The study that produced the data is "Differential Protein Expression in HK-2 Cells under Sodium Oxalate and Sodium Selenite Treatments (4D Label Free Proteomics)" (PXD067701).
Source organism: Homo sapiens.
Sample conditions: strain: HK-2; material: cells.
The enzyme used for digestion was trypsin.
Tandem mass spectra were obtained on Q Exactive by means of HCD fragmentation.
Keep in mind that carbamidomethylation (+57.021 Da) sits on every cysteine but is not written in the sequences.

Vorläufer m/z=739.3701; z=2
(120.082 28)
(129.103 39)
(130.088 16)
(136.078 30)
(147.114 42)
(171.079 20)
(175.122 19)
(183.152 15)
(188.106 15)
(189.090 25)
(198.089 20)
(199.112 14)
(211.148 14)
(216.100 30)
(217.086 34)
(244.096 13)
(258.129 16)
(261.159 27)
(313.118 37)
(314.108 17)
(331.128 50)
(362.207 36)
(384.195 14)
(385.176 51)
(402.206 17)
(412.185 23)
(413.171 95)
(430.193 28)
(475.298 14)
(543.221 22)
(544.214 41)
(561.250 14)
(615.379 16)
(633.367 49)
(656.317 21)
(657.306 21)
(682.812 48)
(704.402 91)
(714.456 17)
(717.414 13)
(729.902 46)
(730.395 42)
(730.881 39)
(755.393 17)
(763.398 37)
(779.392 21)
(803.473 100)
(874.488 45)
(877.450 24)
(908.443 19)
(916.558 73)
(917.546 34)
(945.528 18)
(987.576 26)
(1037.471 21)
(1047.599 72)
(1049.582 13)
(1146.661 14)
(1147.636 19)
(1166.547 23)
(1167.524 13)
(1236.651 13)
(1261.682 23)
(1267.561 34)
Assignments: y1 +K 147.114, y6 714.456, y7 +C 874.488, y8 +L 987.576, b2 +SE 217.086, b3 +N 331.128, y1-H2O 129.103, y1-NH3 130.088, b3-H2O 313.118, a2 189.090
Peptide call: SENCLCVQNILK
Posterior probability: 99%
Modifications: only the fixed ones
Molecular formula: C60H104N18O21S2
Calculated monoisotopic mass: 1476.7065 Da
Precursor error: +13.0 ppm
Explained intensity: 17%
Protein: Mucosa-associated lymphoid tissue lymphoma translocation protein 1 (MALT1, Q9UDY8)
Protein positions: 436-447
Species: Homo sapiens
Probable second peptide in the scan: QSDVMIVAGTLTNK [z=2] - b2 216.100, y2 261.159, y3 362.207, y7 704.402, y8 803.473, y9 916.558, y10 1047.599, y11 1146.661